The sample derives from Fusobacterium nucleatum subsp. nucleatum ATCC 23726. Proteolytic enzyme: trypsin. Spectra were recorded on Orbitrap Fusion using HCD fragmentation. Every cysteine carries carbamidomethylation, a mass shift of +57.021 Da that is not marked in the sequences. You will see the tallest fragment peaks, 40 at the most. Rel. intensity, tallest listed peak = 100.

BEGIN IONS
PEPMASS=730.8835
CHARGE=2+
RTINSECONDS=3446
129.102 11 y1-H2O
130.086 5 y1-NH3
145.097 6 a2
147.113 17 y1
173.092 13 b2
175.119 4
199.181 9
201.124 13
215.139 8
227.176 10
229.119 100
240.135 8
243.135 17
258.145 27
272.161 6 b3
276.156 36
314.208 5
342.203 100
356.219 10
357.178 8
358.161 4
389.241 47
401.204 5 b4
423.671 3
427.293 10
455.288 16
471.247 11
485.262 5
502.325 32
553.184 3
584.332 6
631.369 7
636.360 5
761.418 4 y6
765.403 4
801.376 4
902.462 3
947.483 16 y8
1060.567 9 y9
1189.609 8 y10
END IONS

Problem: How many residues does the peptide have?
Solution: The peptide is 13 residues long.

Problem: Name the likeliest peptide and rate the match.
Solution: TAVEIGELRETDK 0.99

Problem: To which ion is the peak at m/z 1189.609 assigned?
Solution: m/z 1189.609 is y10: the last 10 residues (EIGELRETDK), charge 1+.